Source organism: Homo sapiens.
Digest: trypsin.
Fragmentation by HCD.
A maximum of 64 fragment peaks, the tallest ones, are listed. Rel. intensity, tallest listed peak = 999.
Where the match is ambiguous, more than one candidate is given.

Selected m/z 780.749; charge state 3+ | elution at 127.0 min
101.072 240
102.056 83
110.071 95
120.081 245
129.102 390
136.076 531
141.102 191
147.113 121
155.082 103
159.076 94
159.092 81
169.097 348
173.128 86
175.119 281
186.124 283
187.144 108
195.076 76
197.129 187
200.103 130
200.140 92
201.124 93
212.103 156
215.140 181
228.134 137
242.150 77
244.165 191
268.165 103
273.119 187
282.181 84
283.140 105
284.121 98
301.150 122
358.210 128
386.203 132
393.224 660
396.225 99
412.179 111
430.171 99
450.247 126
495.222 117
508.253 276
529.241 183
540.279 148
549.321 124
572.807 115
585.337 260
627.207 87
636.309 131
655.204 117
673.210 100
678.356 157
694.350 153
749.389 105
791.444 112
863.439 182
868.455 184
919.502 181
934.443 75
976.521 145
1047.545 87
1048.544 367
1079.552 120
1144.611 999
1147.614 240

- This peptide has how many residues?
  Number of residues: 22.

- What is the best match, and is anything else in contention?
  ASNIKAPGEQTVPALNLQN(deam)AFR, 0.98

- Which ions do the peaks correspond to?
  y1 +R at 175.119 | y3 +AF at 393.224 | y4 +N(deam) at 508.253 | y5 +Q at 636.309 | y6 +L at 749.389 | y7 +N at 863.439 | y8 +L at 976.521 | y9 +A at 1047.545 | y10 +P at 1144.611 | y10++ at 572.807 | b2 +AS at 159.076 | b3 +N at 273.119 | b4 +I at 386.203 | b6 +KA at 585.337 | b9 +PGE at 868.455 | b11-H2O at 1079.552 | b11-H2O++ at 540.279 | a4 at 358.210 | internal-VPA at 268.165 | internal-PAL at 282.181 | internal-PALN at 396.225 | internal-PGEQ at 412.179 | imm(Q) at 101.072 | imm(E) at 102.056 | imm(F) at 120.081
Likely interfering peptide: LTAQVEQLEVFQR [z=2] - b2 at 215.140 | y3 at 450.247 | y5 at 678.356 | y6 at 791.444 | y7 at 919.502 | y8 at 1048.544 | y9 at 1147.614